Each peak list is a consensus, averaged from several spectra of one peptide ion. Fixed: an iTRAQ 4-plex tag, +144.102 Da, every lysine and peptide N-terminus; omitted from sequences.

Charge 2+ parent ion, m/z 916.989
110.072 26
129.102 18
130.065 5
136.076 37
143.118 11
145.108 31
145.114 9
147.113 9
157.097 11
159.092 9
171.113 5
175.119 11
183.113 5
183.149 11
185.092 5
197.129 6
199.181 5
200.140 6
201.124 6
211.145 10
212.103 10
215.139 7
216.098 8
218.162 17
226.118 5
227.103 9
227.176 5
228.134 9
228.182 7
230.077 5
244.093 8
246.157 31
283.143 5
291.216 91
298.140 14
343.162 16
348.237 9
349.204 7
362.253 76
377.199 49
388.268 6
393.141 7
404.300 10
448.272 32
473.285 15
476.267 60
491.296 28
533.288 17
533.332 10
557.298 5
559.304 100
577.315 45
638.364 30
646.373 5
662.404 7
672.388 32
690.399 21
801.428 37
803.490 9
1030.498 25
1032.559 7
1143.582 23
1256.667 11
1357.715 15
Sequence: TMVTIINDYFEAK
Confidence: confident
PTMs: only the fixed ones
Formula: C78[13C]6H133N17[15N]2O24S
Monoisotopic mass: 1831.9634 Da
Matched intensity: 77%
Bonds covered: 11 of 12
Residues whose order the peaks leave open: N7-D8
Assigned peaks: 136.076 (Imm-Y), 145.108 (tag ion), 183.113 (int VT-H2O), 197.129 (int TI-H2O), 199.181 (int II-CO), 200.140 (int IN-CO), 201.124 (int VT), 215.139 (int TI), 218.162 (a(1)), 227.176 (int II), 228.134 (int IN), 230.077 (int ND), 246.157 (b(1)), 291.216 (y(1)), 343.162 (int IND), 349.204 (a(2)), 362.253 (y(2)), 377.199 (b(2)), 393.141 (int NDY), 448.272 (a(3)), 473.285 (y(3)-H2O), 476.267 (b(3)), 491.296 (y(3)), 559.304 (b(4)-H2O), 577.315 (b(4)), 638.364 (y(4)), 662.404 (a(5)), 672.388 (b(5)-H2O), 690.399 (b(5)), 801.428 (y(5)), 803.490 (b(6)), 1030.498 (y(7)), 1032.559 (b(8)), 1143.582 (y(8)), 1256.667 (y(9)), 1357.715 (y(10))

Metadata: The sample is from Plasmodium falciparum. Fragment ions were generated by HCD.